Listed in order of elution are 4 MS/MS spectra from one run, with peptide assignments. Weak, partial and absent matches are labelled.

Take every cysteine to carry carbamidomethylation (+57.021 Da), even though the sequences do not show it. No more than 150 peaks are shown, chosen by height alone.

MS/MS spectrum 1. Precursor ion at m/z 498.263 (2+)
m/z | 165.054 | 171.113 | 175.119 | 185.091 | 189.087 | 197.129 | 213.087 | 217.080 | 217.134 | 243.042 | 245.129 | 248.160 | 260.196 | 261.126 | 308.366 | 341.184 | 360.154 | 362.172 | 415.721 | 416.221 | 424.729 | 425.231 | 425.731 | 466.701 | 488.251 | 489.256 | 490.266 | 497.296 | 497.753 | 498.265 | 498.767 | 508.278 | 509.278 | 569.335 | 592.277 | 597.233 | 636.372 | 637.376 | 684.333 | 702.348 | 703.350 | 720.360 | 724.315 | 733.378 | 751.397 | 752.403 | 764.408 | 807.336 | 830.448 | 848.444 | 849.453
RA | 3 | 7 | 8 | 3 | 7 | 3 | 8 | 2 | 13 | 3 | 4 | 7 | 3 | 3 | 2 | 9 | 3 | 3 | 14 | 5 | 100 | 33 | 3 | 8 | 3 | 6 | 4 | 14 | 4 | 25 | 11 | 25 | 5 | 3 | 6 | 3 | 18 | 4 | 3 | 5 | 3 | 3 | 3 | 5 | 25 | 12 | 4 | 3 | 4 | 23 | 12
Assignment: FPDKPYTK
Match confidence: 99%
PTMs: none
Calculated mass: 994.5124 Da
Bond coverage: 5 of 7
Peaks accounted for:
| m/z | ion |
|---|---|
| 248.16 | y2 |
| 508.28 | y4 |
| 636.37 | y5 |
| 751.40 | y6 |
| 848.44 | y7 |
| 424.73 | y7^2 |
| 245.13 | b2 |
| 360.15 | b3 |
| 488.25 | b4 |
| 490.27 | y4-18 |
| 733.38 | y6-18 |
| 830.45 | y7-18 |
| 415.72 | y7-18^2 |
| 217.13 | a2 |
| 489.26 | prec-18^2 |
| 498.27 | prec^2 |
| 185.09 | internal-PD-28 |
| 213.09 | internal-PD |
| 261.13 | internal-PY |
| 341.18 | internal-PDK |
| 362.17 | internal-PYT |
| 702.35 | internal-PDKPYT |
| 416.22 | y7-18^2 13C |
| 425.23 | y7^2 13C |
| 425.73 | y7^2 13C2 |
| 498.77 | prec^2 13C |
| 509.28 | y4 13C |
| 637.38 | y5 13C |
| 703.35 | internal-PDKPYT 13C |
| 752.40 | y6 13C |
| 849.45 | y7 13C |

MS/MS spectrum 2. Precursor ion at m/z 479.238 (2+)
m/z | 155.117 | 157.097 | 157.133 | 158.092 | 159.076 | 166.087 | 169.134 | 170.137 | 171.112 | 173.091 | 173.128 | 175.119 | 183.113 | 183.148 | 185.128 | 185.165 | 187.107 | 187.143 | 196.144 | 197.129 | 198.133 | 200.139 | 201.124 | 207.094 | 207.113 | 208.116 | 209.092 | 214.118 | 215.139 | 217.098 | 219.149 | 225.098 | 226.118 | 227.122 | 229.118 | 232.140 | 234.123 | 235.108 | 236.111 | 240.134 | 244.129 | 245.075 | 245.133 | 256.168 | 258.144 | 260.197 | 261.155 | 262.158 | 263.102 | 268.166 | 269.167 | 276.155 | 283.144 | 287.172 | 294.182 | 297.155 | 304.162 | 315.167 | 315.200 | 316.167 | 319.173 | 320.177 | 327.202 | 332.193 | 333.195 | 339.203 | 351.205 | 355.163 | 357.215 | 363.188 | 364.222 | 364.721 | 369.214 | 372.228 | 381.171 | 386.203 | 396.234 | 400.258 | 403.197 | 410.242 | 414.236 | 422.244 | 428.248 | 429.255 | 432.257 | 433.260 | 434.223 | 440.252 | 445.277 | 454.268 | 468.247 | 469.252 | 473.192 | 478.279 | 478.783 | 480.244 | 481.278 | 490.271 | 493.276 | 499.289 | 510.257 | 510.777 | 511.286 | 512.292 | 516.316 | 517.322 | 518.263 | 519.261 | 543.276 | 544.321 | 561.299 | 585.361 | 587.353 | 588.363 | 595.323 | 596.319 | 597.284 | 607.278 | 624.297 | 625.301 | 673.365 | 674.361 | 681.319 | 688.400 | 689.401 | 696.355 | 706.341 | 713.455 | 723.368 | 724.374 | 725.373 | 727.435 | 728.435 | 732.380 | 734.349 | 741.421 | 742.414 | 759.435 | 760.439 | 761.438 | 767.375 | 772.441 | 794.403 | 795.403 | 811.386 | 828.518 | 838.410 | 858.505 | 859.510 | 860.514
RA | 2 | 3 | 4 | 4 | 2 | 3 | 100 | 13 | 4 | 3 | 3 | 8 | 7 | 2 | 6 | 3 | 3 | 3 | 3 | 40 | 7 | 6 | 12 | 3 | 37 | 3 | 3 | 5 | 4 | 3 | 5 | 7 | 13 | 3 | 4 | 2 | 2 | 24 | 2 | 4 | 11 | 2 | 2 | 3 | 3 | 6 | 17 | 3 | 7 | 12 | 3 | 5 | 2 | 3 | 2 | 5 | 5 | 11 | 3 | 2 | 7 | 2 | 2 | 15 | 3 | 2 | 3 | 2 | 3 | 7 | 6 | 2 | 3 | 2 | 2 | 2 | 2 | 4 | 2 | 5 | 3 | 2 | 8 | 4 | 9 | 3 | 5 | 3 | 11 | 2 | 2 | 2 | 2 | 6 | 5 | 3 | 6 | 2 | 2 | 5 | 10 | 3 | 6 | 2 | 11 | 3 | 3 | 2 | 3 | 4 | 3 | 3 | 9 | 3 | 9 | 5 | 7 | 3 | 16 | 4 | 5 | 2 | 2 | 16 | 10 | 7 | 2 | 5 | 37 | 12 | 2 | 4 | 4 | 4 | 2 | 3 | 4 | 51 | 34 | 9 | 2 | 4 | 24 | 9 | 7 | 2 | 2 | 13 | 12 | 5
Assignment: YAVNFSEK
Match confidence: 99%
PTMs: none
Calculated mass: 956.4603 Da
Bond coverage: 6 of 7
Peaks accounted for:
| m/z | ion |
|---|---|
| 276.16 | y2 |
| 363.19 | y3 |
| 510.26 | y4 |
| 624.30 | y5 |
| 723.37 | y6 |
| 794.40 | y7 |
| 235.11 | b2 |
| 258.14 | y2-18 |
| 607.28 | y5-17 |
| 706.34 | y6-17 |
| 217.10 | b2-18 |
| 207.11 | a2 |
| 208.12 | a2 13C |
| 236.11 | b2 13C |
| 625.30 | y5 13C |
| 724.37 | y6 13C |
| 725.37 | y6 13C2 |
| 795.40 | y7 13C |

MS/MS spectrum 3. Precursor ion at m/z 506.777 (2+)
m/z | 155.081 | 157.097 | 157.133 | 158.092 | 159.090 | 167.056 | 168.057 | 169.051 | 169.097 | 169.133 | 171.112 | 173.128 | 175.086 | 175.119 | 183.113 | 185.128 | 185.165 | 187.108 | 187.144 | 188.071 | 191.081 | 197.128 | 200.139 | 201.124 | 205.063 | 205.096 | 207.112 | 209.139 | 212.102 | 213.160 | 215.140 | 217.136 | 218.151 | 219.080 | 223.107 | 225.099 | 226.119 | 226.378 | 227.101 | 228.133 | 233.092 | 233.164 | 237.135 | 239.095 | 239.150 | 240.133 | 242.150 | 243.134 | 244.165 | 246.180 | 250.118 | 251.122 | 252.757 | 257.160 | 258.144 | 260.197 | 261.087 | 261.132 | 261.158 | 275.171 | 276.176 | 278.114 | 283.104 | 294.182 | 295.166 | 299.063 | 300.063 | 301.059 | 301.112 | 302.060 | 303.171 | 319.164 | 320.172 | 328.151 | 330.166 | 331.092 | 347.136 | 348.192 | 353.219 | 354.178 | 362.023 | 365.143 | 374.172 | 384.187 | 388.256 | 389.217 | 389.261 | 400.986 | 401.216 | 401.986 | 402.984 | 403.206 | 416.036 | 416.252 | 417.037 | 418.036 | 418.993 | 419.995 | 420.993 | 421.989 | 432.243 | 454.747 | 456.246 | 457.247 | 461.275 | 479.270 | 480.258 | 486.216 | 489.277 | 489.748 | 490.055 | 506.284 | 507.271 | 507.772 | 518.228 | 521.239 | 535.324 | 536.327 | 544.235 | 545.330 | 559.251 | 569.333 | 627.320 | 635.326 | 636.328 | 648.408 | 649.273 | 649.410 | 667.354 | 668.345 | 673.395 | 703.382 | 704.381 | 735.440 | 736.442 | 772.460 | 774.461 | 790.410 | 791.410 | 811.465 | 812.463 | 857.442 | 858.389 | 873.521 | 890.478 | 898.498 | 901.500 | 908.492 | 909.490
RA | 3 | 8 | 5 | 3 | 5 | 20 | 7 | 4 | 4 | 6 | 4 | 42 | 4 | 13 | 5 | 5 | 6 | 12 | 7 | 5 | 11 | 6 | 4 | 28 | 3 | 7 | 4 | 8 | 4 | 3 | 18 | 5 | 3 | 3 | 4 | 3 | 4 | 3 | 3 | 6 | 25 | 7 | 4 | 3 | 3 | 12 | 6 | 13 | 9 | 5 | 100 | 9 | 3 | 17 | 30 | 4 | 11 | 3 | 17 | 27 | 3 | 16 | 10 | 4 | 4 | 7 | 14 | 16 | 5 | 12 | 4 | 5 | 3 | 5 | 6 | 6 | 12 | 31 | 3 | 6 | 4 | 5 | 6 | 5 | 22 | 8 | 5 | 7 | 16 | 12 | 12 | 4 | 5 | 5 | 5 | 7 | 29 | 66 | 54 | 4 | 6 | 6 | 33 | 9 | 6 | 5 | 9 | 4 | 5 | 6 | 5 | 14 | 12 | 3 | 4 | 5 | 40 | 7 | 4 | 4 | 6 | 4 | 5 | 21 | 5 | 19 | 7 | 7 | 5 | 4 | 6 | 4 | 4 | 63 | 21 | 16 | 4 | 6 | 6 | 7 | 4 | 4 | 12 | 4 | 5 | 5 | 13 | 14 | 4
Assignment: NYSIFIQK
Match confidence: 99%
PTMs: none
Calculated mass: 1011.5389 Da
Bond coverage: 6 of 7
Peaks accounted for:
| m/z | ion |
|---|---|
| 275.17 | y2 |
| 388.26 | y3 |
| 535.32 | y4 |
| 648.41 | y5 |
| 735.44 | y6 |
| 898.50 | y7 |
| 278.11 | b2 |
| 365.14 | b3 |
| 257.16 | y2-18 |
| 258.14 | y2-17 |
| 261.09 | b2-17 |
| 347.14 | b3-18 |
| 250.12 | a2 |
| 348.19 | internal-SIF |
| 389.22 | internal-FIQ |
| 461.28 | internal-SIFI |
| 251.12 | a2 13C |
| 276.18 | y2 13C |
| 389.26 | y3 13C |
| 536.33 | y4 13C |
| 649.41 | y5 13C |
| 736.44 | y6 13C |

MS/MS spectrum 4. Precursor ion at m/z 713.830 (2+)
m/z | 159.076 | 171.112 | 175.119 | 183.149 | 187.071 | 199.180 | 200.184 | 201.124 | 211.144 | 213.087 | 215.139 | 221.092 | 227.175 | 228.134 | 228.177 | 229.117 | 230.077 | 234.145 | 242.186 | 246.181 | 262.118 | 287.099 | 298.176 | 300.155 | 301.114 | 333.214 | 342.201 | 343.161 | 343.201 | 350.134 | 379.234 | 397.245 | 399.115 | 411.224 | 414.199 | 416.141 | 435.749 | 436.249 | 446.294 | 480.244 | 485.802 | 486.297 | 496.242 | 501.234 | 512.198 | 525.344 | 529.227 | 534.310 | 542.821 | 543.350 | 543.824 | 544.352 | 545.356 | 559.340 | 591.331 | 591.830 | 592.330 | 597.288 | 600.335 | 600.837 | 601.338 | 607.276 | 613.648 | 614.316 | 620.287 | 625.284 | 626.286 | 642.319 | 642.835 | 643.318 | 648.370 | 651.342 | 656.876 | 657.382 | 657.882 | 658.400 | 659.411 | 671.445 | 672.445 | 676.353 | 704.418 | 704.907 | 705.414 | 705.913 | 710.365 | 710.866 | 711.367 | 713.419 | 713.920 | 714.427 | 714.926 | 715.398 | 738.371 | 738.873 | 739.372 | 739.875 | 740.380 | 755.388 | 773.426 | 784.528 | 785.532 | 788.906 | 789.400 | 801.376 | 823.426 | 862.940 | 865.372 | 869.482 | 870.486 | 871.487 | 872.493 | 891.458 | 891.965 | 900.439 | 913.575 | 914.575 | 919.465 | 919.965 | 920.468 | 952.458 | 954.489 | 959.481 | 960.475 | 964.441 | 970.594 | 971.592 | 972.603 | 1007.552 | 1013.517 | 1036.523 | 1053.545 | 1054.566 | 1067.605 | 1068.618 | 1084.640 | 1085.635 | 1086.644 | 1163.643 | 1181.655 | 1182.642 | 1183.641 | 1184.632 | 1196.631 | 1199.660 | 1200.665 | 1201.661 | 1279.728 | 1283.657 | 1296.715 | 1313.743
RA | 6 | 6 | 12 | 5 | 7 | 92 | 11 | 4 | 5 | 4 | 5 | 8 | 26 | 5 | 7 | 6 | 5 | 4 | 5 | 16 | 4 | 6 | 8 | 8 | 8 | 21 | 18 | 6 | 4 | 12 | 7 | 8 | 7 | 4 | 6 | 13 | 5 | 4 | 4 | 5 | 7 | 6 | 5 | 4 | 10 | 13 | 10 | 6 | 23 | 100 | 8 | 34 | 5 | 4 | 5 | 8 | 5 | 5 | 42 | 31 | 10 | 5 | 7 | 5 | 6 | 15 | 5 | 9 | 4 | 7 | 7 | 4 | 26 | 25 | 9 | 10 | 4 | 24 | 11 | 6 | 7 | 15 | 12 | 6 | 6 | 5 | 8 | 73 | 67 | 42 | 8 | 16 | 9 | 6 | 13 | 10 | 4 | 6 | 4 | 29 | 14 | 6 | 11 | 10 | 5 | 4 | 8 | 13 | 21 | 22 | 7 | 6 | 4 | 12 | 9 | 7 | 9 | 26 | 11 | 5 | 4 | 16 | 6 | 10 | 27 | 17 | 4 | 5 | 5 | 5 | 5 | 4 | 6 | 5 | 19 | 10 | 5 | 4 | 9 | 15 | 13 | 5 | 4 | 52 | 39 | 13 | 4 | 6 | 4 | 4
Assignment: YGEIVDEEVAM[Oxidation]R
Match confidence: 55%
Peaks accounted for:
| m/z | ion |
|---|---|
| 175.12 | y1 |
| 865.37 | y7 |
| 964.44 | y8 |
| 221.09 | b2 |
| 350.13 | b3 |
| 801.38 | y7-64 |
| 900.44 | y8-64 |

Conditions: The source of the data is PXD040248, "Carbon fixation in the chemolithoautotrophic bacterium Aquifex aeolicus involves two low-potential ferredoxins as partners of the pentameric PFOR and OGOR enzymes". The sample was prepared from Aquifex aeolicus. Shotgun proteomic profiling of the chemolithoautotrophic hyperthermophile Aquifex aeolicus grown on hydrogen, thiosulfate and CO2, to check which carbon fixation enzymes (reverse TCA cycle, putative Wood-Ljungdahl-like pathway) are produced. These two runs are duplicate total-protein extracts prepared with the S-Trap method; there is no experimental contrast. Conditions of this sample: strain: VF5; material: cells; medium: SME mineral medium with thiosulfate under H2/CO2; time: late exponential phase; extract: total protein extract (5% SDS), S-Trap digestion. Proteolytic enzyme: trypsin. Instrument: Q Exactive, HCD.